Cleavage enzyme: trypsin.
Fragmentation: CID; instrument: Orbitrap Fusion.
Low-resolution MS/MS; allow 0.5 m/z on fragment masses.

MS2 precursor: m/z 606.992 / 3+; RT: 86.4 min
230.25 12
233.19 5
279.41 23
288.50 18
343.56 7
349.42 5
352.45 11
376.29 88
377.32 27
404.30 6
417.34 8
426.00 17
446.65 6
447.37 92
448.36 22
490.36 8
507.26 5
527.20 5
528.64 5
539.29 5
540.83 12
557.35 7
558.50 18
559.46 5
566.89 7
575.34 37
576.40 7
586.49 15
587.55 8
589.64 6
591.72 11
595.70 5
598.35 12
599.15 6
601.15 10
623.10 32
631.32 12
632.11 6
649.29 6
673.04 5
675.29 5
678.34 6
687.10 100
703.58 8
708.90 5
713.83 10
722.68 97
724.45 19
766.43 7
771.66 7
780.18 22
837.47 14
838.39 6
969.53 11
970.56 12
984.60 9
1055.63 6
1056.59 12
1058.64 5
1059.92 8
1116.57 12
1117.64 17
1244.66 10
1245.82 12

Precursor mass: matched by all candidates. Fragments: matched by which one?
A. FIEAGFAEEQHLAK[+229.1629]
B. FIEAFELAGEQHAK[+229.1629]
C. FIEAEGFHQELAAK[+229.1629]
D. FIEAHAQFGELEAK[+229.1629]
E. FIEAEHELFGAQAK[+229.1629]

The answer is FIEAEHELFGAQAK[+229.1629], option E. Per candidate, the matched b and y ions number 6 for A, 6 for B, 8 for C, 9 for D and 16 for E.

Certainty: 99%
Peak assignments:
233.19 → a2
288.50 → y3++
352.45 → y5++
376.29 → y1
377.32 → y1 isotope
426.00 → y6++
447.37 → y2
448.36 → y2 isotope
557.35 → y3-H2O
575.34 → y3
576.40 → y3 isotope
601.15 → prec-H2O+++
623.10 → b11++
687.10 → b12++
703.58 → y5
713.83 → b13-NH3++ or b13-H2O++
722.68 → b13++
780.18 → y12++
969.53 → b8
1116.57 → b9
1244.66 → b11